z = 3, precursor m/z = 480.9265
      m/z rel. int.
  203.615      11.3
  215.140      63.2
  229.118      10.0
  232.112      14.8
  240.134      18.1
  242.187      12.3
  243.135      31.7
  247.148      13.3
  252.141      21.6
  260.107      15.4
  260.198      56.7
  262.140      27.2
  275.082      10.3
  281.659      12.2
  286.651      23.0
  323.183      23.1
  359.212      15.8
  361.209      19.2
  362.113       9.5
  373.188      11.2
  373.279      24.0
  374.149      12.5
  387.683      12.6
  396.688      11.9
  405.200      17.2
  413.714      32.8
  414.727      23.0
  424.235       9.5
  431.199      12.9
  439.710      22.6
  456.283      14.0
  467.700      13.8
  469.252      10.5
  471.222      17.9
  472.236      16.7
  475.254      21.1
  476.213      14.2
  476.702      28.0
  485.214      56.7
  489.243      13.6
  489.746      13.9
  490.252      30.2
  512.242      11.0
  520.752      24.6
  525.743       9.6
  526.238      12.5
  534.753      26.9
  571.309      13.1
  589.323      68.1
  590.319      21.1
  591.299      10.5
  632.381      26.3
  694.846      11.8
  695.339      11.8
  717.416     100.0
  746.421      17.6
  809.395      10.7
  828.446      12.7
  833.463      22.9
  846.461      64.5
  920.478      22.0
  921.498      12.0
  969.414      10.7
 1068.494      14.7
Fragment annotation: y2-H2O = 242.187, b5-H2O²⁺ = 252.141, y2 = 260.198, b3 = 323.183, internal SNC[Carbamidomethyl] = 362.113, internal C[Carbamidomethyl]VI = 373.188, y3 = 373.279, internal NC[Carbamidomethyl]V = 374.149, b8-NH3²⁺ = 396.688, b8²⁺ = 405.200, parent-NH3³⁺ = 475.254, b9-H2O²⁺ = 476.213, b9-NH3²⁺ = 476.702, b9²⁺ = 485.214, b10-H2O²⁺ = 525.743, b10-NH3²⁺ = 526.238, b10²⁺ = 534.753, b11²⁺ = 591.299, y5 = 632.381, b7 = 695.339, y6 = 746.421, b8 = 809.395, y7 = 833.463, y8 = 920.478, b9 = 969.414, b10 = 1068.494
Proposed sequence: HGKPTSSNC[Carbamidomethyl]VILK
Match confidence: 0.99
Error: +1.5 ppm
Protein match: LOW QUALITY PROTEIN: uncharacterized protein LOC113519879 (LOC113519879, A0ABM3MZ11)
Taxon: Galleria mellonella
Measured neutral mass: 1439.758 Da
Stretches of unproven order: H1-K3, P4-T5, L12-K13
Further peaks fit a co-eluting peptide: IEKVEVDK (2+, m/z 480.27): b2 = 243.135, y2 = 262.140, y3 = 361.209, y4 = 490.252, y5 = 589.323, y6 = 717.416, y7 = 846.461

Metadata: Organism of origin: Galleria mellonella. Conditions of this sample: material: saliva; time: larva; medium: beeswax. Enzyme used for proteolysis: trypsin. Spectra were acquired on Q Exactive HF.